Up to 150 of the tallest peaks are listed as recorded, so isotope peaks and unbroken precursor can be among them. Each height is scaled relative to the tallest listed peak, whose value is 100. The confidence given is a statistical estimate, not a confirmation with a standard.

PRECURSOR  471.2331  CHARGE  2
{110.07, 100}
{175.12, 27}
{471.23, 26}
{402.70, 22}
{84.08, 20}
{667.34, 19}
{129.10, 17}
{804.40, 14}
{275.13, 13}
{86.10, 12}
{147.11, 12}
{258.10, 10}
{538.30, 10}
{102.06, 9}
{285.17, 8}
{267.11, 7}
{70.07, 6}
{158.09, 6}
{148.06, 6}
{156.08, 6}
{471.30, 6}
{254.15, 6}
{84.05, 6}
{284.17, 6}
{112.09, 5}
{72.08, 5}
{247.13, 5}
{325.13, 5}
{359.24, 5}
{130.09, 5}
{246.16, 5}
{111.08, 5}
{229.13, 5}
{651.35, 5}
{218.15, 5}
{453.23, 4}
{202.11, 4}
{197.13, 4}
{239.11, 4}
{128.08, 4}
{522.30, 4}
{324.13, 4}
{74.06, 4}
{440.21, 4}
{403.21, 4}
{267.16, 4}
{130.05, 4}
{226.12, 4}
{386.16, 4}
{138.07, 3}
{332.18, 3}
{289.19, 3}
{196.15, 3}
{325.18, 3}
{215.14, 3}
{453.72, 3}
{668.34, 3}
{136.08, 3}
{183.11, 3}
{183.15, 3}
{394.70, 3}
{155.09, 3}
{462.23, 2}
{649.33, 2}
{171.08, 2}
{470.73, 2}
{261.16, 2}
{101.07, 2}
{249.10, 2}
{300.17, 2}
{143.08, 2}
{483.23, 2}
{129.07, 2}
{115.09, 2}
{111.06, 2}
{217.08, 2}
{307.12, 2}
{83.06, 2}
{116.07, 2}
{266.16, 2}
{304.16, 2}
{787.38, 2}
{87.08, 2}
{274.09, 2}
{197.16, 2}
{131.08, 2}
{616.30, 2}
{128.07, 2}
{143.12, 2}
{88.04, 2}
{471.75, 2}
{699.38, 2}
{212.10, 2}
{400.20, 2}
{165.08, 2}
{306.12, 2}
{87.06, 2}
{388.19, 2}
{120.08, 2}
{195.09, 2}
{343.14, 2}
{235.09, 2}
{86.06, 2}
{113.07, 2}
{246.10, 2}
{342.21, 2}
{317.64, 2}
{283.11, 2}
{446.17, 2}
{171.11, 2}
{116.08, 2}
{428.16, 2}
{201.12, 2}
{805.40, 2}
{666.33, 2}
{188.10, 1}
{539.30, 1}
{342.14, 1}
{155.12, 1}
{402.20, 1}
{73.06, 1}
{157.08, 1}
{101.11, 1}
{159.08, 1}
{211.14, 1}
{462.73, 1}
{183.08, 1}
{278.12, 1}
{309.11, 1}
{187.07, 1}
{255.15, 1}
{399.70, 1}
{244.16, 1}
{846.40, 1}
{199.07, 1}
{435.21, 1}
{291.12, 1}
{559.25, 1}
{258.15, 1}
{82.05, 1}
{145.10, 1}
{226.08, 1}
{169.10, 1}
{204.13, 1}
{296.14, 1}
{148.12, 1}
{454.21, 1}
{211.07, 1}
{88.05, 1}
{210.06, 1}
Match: unknown

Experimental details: The study covers Caenorhabditis elegans and Homo sapiens. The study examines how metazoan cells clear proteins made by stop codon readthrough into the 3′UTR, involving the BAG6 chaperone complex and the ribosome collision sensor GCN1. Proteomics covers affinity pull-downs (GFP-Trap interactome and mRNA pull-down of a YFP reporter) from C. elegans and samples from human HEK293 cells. Digestion: trypsin. Instrument: Q Exactive HF (fragmentation by HCD).